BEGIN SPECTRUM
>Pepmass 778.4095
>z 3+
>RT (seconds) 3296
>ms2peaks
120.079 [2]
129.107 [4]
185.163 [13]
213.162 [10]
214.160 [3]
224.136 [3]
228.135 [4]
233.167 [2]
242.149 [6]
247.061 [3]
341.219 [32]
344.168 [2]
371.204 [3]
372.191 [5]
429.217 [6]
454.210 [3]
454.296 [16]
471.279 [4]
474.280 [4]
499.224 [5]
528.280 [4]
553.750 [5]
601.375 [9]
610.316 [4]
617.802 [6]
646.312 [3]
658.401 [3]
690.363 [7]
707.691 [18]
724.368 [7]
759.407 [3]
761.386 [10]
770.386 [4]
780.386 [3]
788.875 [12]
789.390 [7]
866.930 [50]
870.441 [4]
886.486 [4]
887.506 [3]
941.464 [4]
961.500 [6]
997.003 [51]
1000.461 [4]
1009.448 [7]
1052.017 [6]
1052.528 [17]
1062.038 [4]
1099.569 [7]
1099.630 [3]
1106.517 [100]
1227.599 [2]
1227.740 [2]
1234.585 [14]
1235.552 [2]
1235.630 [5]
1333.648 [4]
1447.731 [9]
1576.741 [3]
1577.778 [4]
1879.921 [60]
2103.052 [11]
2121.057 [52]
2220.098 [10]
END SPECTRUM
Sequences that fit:
  IVQLFGVENVKPC[+45.9877]VASELWR [almost certain]
Modifications: methylthio (MMTS) blocking on C13; Chemical formula: C106H169N27O28S2; Explained intensity: 86%; Cleavages seen: 15 of 19; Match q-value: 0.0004; Source protein: Uncharacterized protein (Tb03.26J7.180, Q580N0); Precursor neutral mass: 2332.207 Da; Stretches of unproven order: C13-V14, S16-E17, L18-R20
Identified fragments: 474.280 (y3), 690.363 (y5), 761.386 (y6), 1009.448 (y8), 1106.517 (y9), 553.750 (y9++), 1234.585 (y10), 617.802 (y10++), 1333.648 (y11), 1447.731 (y12), 724.368 (y12++), 1576.741 (y13), 788.875 (y13++), 866.930 (y15++), 1879.921 (y16), 997.003 (y17++), 2121.057 (y18), 707.691 (y18+++), 2220.098 (y19), 213.162 (b2), 341.219 (b3), 454.296 (b4), 601.375 (b5), 658.401 (b6), 886.486 (b8), 1099.630 (b10), 1227.740 (b11), 344.168 (y2-NH3), 372.191 (y6-H2O++), 780.386 (y13-NH3++), 2103.052 (y18-H2O), 1052.017 (y18-H2O++), 1052.528 (y18-NH3++), 185.163 (a2), 228.135 (internal VQ), 242.149 (internal QL), 429.217 (internal ELW), 120.079 (immonium F), 789.390 (y13++ isotope)

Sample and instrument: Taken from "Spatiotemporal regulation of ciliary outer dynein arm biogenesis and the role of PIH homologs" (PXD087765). This sample is of Trypanosoma brucei origin. Recorded for this sample: genotype: PIH1D1 RNAi knockdown. Peptides were produced with trypsin as the protease. Data were collected on TripleTOF 5600.